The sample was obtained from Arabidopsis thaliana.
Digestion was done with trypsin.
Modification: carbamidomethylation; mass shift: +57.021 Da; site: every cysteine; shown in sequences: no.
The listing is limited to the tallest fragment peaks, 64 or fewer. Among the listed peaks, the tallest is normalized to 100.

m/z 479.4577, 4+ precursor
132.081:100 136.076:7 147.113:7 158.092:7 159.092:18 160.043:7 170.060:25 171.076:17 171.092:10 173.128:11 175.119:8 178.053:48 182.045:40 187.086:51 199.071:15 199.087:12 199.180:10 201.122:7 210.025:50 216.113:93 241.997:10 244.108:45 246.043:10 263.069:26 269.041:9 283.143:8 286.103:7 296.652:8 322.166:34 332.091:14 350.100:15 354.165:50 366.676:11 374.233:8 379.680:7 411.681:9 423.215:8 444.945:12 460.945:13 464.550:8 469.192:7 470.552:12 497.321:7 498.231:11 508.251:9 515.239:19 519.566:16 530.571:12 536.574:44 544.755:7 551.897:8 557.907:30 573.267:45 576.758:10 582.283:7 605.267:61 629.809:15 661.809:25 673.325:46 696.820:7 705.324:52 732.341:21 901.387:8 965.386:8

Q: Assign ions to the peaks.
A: y1-NH3 = 158.092, imm. W = 159.092, y1 = 175.119, a2 = 216.113, b2 = 244.108, y5 2+ = 296.652, y6-CH4SO 2+ = 322.166, internal-DM[Oxidation]S-H2O = 332.091, internal-DM[Oxidation]S = 350.100, y6 2+ = 354.165, y7-CH4SO 2+ = 379.680, y7 2+ = 411.681, y8 2+ = 469.192, y13 3+ = 470.552, y14 3+ = 519.566, y10-CH4SO 2+ = 544.755, y15 3+ = 557.907, y11-CH4SO 2+ = 573.267, y10 2+ = 576.758, y11 2+ = 605.267, y12-CH4SO 2+ = 629.809, y12 2+ = 661.809, y13-CH4SO 2+ = 673.325, y13 2+ = 705.324

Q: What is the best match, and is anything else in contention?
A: {"GWDM[Oxidation]SLGSKDDDRGM[Oxidation]GR": 0.99}

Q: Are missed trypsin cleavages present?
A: 2 left uncut: after K9 and R13.

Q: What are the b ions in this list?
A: b2.

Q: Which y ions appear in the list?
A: y1, y5, y6, y7, y8, y10, y11, y12, y13, y14 and y15.

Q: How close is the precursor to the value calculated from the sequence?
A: We calculate m/z 479.4572, so the error is +1.1 ppm.